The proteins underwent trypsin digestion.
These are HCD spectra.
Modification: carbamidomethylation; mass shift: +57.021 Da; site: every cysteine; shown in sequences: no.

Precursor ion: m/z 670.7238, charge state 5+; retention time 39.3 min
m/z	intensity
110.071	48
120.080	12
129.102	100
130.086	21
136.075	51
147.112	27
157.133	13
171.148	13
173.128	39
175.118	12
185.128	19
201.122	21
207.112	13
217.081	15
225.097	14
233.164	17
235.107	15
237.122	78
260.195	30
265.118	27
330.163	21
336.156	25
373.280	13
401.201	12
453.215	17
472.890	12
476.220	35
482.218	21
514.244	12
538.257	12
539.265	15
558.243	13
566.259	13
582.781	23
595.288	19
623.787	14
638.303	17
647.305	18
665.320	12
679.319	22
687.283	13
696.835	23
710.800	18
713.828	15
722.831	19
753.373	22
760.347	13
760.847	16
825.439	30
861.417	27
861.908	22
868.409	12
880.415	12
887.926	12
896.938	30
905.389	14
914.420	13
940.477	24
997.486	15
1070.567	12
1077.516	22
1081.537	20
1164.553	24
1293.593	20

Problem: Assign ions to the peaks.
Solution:
110.071,imm. H
129.102,y1-H2O
130.086,y1-NH3
136.075,imm. Y
147.112,y1
157.133,LA-CO internal
173.128,SL-CO internal
185.128,LA internal
201.122,SL internal
207.112,YA-CO internal
217.081,SE internal
225.097,SH internal
235.107,YA internal
237.122,TY-CO internal
260.195,y2
265.118,TY internal
330.163,SEL internal
373.280,y3
401.201,LASE internal
453.215,b13 3+
482.218,b14 3+
539.265,y9 2+
582.781,y10 2+
595.288,b5
638.303,y11-H2O 2+
647.305,y11 2+
679.319,b13 2+
696.835,y12 2+
713.828,b14-H2O 2+
722.831,b14 2+
753.373,y13 2+
825.439,y7
861.417,y15 2+
868.409,b8
887.926,y16-H2O 2+
896.938,y16 2+
914.420,b18-NH3 2+
940.477,y8
1077.516,y9
1164.553,y10
1293.593,y11

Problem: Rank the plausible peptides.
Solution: KTYAMVSSHSAGHSLASELVESHDGHEEIIK
Match probability: 0.99

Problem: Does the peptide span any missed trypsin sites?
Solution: 1 left uncut: after K1.

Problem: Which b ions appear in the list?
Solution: b5, b8, b13 and b14.

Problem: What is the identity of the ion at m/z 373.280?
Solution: The signal at m/z 373.280 corresponds to y3, namely the last 3 residues (IIK), charge 1+.